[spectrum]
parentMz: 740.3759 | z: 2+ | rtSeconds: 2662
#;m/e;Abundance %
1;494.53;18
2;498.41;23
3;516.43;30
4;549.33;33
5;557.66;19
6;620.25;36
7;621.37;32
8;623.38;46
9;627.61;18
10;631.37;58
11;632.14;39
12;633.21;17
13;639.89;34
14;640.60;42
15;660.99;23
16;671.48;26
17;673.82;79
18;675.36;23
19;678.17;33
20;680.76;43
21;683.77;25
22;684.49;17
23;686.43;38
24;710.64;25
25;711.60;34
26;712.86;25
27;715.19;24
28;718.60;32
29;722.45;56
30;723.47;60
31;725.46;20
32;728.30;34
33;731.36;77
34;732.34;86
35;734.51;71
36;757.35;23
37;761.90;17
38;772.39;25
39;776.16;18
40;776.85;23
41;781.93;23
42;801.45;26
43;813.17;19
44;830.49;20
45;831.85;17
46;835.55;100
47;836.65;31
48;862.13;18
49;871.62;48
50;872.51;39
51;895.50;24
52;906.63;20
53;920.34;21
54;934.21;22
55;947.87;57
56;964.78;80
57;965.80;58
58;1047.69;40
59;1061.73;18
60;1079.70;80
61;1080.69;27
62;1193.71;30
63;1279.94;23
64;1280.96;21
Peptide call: ISSLDETNANFLR
How sure: 99%
Lower-ranked matches: none close
Mods: none
Molecular formula: C63H102N18O23
Intensity explained: 32%
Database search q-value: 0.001
Order not fixed by the main ion series: I1-S2, S3-L4, N10-R13
Ions assigned: y4 = 549.33, y5 = 620.25, y6 = 734.51, y7 = 835.55, y8 = 964.78, y9 = 1079.70, y11 = 1279.94, y11²⁺ = 640.60, b5 = 516.43, b5-H2O = 498.41, p-H2O²⁺ = 731.36, y7 13C = 836.65, y8 13C = 965.80, y9 13C = 1080.69, y11 13C = 1280.96

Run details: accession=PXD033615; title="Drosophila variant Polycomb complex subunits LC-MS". Taxonomy: Drosophila melanogaster. The sample: material: embryo nuclear extract; time: 12 to 24 h embryos; treatment: bait Jarid2; genotype: BioTAP-tagged transgenic line; method: BioTAP-XL affinity purification. Digestion: trypsin. Fragmentation | CID. Fragment masses are of low resolution, good to about 0.5 m/z.